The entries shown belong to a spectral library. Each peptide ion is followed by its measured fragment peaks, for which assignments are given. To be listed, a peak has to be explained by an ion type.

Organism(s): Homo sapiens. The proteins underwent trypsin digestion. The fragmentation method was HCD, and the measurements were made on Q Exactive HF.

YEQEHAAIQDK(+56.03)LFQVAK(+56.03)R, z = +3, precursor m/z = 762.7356
picco 804.475 int. 100 = y(6)
picco 657.408 int. 52 = y(5)
picco 175.119 int. 45 = y(1)
picco 529.348 int. 45 = y(4)
picco 917.559 int. 41 = y(7)
picco 430.278 int. 38 = y(3)
picco 787.437 int. 33 = y(6)-17
picco 900.518 int. 32 = y(7)-17
picco 829.348 int. 27 = b(7)
picco 942.421 int. 26 = b(8)
picco 1185.518 int. 23 = b(10)
picco 758.310 int. 15 = b(6)
picco 359.242 int. 15 = y(2)
picco 640.384 int. 14 = y(5)-17
picco 1369.641 int. 12 = b(11)
picco 1216.701 int. 12 = y(9)
picco 1070.483 int. 10 = b(9)
picco 685.318 int. 9 = b(11)^2+
picco 1482.719 int. 6 = b(12)
Reliability: 90%

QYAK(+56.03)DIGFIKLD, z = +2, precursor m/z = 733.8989
picco 375.224 int. 100 = y(3)
picco 136.076 int. 58 = immonium Y
picco 961.481 int. 57 = b(8)-18
picco 264.134 int. 54 = a(2)
picco 645.291 int. 51 = b(5)-17
picco 242.187 int. 46 = internal IK
picco 1074.563 int. 42 = b(9)-18
picco 120.081 int. 36 = immonium F
picco 530.261 int. 32 = b(4)-17
picco 1175.668 int. 31 = y(10)
picco 692.398 int. 31 = y(6)
picco 363.166 int. 29 = b(3)
picco 920.513 int. 27 = y(8)
picco 300.155 int. 26 = internal K(+56.03)D
picco 371.192 int. 25 = internal AK(+56.03)D
picco 724.896 int. 23 = prec-18^2+
picco 805.484 int. 21 = y(7)
picco 658.877 int. 21 = b(11)-18^2+ isotope
picco 814.414 int. 21 = b(7)-18
picco 658.377 int. 21 = b(11)-18^2+
picco 433.211 int. 20 = internal DIGF
picco 318.182 int. 20 = internal IGF
picco 815.400 int. 19 = b(7)-17
picco 488.308 int. 18 = y(4)
picco 787.470 int. 18 = y(7)-18
picco 292.129 int. 18 = b(2)
picco 256.166 int. 17 = internal AK(+56.03)
picco 247.130 int. 17 = y(2)
picco 1104.632 int. 15 = y(9)
picco 275.102 int. 13 = b(2)-17
picco 529.278 int. 12 = b(4)-18
picco 274.118 int. 12 = b(2)-18
picco 101.071 int. 12 = a(1)
Reliability: 90%